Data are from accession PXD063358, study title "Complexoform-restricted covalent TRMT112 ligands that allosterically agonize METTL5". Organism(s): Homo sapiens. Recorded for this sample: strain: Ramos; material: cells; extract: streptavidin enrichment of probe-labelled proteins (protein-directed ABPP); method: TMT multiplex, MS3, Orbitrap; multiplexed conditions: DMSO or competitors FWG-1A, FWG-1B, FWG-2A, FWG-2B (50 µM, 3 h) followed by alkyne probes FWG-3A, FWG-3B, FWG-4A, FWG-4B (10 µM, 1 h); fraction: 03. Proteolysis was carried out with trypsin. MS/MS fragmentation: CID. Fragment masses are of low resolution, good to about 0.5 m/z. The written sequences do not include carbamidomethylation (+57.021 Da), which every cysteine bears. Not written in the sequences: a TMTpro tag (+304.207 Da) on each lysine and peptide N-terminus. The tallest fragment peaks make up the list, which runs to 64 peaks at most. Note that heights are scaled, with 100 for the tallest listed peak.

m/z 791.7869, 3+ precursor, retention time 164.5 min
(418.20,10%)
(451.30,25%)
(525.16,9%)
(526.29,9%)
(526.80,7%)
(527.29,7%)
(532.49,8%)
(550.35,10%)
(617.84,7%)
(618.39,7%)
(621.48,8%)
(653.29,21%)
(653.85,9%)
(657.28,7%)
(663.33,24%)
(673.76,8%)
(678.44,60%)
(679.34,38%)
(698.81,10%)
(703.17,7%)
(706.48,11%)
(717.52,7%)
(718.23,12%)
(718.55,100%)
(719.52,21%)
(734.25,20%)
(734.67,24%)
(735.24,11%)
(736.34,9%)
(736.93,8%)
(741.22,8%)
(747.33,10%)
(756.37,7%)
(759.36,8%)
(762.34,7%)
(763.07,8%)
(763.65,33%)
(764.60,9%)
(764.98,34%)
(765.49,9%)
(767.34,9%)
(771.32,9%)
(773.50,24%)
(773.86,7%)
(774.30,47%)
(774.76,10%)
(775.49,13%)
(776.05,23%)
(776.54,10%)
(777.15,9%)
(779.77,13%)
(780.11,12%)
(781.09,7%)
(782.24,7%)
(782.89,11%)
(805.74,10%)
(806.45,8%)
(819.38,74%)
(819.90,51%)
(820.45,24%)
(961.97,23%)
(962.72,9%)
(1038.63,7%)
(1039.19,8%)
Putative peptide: LPFQYVLCAATSPAVK
Confidence: probable
Mods: only the fixed ones
Chemical formula: C98[13C]14H179N21[15N]4O28S
Mass error: -1.5 ppm
Backbone bonds with an ion: 8 of 15
Protein: Alpha-globin transcription factor CP2 (TFCP2, Q12800)
Protein's organism: Homo sapiens
Neutral mass: 2372.339 Da
Order not fixed by the main ion series: P2-C8, T11-S12
Ion assignments: 418.20 is b1, 451.30 is y1, 525.16 is y8^2, 550.35 is y2, 621.48 is y3, 663.33 is b8^2, 698.81 is b9^2, 718.55 is y4, 719.52 is y4 M+1, 734.67 is b10^2, 773.50 is b4-NH3, 776.05 is b11-H2O^2, 819.38 is b12-H2O^2, 961.97 is b15^2